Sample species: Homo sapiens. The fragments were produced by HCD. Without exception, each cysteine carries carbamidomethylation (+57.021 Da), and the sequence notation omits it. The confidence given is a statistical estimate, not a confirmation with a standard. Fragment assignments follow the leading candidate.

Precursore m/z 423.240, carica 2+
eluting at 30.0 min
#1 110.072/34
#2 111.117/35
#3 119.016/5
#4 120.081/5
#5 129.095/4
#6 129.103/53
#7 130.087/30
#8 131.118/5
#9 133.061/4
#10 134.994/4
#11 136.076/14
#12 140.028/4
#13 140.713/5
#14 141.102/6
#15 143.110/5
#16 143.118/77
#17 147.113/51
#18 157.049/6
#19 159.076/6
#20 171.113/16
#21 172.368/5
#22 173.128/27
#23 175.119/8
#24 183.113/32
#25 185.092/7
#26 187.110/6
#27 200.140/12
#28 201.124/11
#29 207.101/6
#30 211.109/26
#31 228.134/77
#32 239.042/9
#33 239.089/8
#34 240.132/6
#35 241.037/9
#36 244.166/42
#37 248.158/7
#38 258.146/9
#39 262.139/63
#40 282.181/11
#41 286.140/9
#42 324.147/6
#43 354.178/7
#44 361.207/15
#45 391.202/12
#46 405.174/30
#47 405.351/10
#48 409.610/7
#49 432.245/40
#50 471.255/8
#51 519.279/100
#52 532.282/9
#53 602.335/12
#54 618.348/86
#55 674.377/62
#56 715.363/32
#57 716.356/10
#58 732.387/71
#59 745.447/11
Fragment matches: 147.113 y1 +K, 262.139 y2 +D, 361.207 y3 +V, 432.245 y4 +A, 519.279 y5 +S, 618.348 y6 +V, 732.387 y7 +N, 228.134 b2 +LN, 129.103 y1-H2O, 130.087 y1-NH3, 715.363 y7-NH3, 211.109 b2-NH3, 200.140 a2, 143.118 internal-AV-CO, 159.076 internal-SA, 171.113 internal-AV, 187.110 internal-VS, 240.132 internal-VSA-H2O, 258.146 internal-VSA, 286.140 internal-AVD
Matches:
1. LNVSAVDK | 0.99
Chemical formula: C36H64N10O13; Theoretical neutral mass: 844.4654 Da; Matched intensity: 61%; Source protein: Heat shock cognate 71 kDa protein (HSPA8, P11142); Taxon: Homo sapiens; Neutral mass: 844.465 Da